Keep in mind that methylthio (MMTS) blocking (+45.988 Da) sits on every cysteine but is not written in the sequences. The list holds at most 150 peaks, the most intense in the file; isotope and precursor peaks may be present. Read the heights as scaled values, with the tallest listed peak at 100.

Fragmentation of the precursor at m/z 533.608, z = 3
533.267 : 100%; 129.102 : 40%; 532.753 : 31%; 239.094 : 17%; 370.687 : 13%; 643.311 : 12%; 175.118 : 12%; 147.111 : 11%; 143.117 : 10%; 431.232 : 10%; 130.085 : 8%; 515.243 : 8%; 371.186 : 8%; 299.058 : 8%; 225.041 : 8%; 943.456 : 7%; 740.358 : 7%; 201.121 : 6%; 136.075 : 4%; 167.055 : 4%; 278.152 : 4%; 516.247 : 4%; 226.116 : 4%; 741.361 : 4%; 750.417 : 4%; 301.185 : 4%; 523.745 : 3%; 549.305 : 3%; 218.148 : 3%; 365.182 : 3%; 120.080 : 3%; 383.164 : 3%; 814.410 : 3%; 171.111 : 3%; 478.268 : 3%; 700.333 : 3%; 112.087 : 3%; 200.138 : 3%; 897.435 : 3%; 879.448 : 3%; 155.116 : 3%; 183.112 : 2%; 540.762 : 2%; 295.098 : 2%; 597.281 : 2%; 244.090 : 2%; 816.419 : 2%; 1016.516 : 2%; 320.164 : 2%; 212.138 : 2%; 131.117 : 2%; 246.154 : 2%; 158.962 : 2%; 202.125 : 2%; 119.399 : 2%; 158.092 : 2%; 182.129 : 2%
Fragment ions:
147.111	y1 +K
218.148	y2 +A
365.182	y3 +M[Oxidation]
478.268	y4 +I
549.305	y5 +A
814.410	y8 +AGH
943.456	y9 +E
540.762	y10^2 +H
700.333	y13^2 +TAF
200.138	b2 +KA
301.185	b3 +T
129.102	y1-18
130.085	y1-17
201.121	y2-17
750.417	y8-64
1016.516	y10-64
182.129	b2-18
183.112	b2-17
320.164	b6-17^2
120.080	imm F
202.125	y2-17 isotope
Peptide matches:
#1 KATAFHEAGHAIM[Oxidation]AK	99%
Elemental formula: C70H111N21O20S | Calculated monoisotopic mass: 1597.8035 Da | Share of listed intensity explained: 28% | Bond coverage: 10 of 14 | Protein's organism: Saccharomyces cerevisiae | Stretches of unproven order: K1-A2, A4-F5, A8-H10

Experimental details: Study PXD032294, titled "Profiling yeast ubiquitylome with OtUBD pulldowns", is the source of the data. Biological source: Saccharomyces cerevisiae. Experimental condition: material: whole cell lysate, affinity pulldown eluate; medium: YPD; time: mid-exponential phase. Digestion: trypsin. The mass spectrometer was Q Exactive.